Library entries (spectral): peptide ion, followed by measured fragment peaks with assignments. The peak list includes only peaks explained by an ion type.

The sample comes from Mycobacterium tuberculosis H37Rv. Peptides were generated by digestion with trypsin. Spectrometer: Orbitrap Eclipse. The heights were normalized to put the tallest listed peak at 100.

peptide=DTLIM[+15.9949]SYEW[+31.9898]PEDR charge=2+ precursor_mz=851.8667
136.0757	18	Imm-Y
175.1187	34	y1
199.0699	12	b2-H2O
217.0817	23	b2
261.1277	14	IM[+15.9949] internal
290.1481	12	y2
312.1559	99	b3-H2O
330.1673	44	b3
443.2480	14	b4
516.2441	55	y4
734.3154	25	y5
863.3525	31	y6
1026.4175	36	y7
1113.4489	100	y8
1196.4901	50	y9-CH4SO
1260.4839	57	y9
Confidence: probable, 90%

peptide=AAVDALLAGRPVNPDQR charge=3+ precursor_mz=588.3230
115.0864	14	a2
143.0814	13	b2
157.1328	10	AL-CO internal
175.1195	12	y1
185.1288	10	AL internal
197.1285	11	PV internal
199.1803	14	LL-CO internal
215.1026	9	VD internal
227.1757	9	LL internal
242.1501	7	b3
286.1415	17	AVD internal
298.2129	8	ALL internal
300.1555	7	DAL internal
303.1782	96	y2
357.1779	9	b4
410.2044	20	b5-H2O
428.2126	8	b5
519.7778	28	y9 2+
555.2968	60	y10 2+
611.8376	81	y11 2+
668.3801	54	y12 2+
703.8983	55	y13 2+
761.4125	100	y14 2+
807.4125	18	y7-H2O
810.9481	46	y15 2+
825.4225	20	y7
846.4582	15	y16 2+
Confidence: confident, 99%

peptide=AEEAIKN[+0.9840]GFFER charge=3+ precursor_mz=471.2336
120.0808	19	Imm-F
158.0922	5	y1-NH3
173.0922	56	a2
175.1191	35	y1
183.0764	6	b2-H2O
201.0871	38	b2
226.1193	5	y3 2+
304.1622	8	y2
330.1318	12	b3
440.7189	5	y7-H2O 2+
441.2131	11	y7-NH3 2+
449.7255	27	y7 2+
451.2313	17	y3
541.7855	8	y9 2+
597.3036	12	y10-H2O 2+
598.2974	9	y4
606.3080	13	y10 2+
655.3196	45	y5
752.3341	5	y6-H2O
753.3228	8	y6-NH3
770.3462	100	y6
880.4258	5	y7-H2O
898.4400	39	y7
Confidence: confident, 99%